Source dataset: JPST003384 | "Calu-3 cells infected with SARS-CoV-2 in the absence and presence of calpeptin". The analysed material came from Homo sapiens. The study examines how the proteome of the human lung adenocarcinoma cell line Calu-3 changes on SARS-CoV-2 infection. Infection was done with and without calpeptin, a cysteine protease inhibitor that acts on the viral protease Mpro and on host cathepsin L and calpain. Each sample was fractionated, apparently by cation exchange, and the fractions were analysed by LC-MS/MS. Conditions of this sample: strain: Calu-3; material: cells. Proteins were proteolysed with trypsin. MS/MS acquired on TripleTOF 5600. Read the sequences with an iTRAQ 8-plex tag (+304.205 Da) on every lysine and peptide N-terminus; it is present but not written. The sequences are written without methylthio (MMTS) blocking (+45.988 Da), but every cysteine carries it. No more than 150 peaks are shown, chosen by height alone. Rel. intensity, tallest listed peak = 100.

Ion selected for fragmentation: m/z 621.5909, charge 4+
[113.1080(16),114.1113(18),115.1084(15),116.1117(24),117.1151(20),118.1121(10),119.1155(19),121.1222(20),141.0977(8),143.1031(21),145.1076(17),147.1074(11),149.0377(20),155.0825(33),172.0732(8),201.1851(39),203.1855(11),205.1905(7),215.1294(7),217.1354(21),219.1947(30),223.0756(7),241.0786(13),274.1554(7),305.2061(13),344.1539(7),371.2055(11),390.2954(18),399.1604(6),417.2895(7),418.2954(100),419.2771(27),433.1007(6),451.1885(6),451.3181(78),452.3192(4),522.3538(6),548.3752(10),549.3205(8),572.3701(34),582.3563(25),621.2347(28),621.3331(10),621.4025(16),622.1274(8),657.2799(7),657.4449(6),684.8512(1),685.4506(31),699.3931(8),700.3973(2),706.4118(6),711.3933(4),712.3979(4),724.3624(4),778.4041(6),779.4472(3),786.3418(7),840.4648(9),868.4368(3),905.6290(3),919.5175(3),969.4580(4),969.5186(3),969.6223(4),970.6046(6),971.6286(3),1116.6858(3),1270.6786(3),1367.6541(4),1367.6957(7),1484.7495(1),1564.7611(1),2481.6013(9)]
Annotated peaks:
m/z 451.32: y1
m/z 582.36: y2
m/z 711.39: y3
m/z 1367.70: y9
m/z 418.30: b1
m/z 572.37: b3
m/z 685.45: b4
m/z 969.62: b7
m/z 1116.69: b8
m/z 390.30: a1
m/z 113.11: reporter ion
m/z 114.11: reporter ion
m/z 115.11: reporter ion
m/z 116.11: reporter ion
m/z 117.12: reporter ion
m/z 118.11: reporter ion
m/z 119.12: reporter ion
m/z 121.12: reporter ion
m/z 452.32: y1 13C
Putative peptide: LPGLLGNFPGPFEEEMK
Reliability: 0.99
Also possible: none
Modified residues: only the fixed ones
Calculated mass: 2482.3391 Da
Mass error: -1.9 ppm
Cleavages seen: 8 of 16
Source protein: Acid ceramidase (ASAH1, Q13510)
Taxon: Homo sapiens
Order taken from the database: P2-G3, L5-N7, P9-E14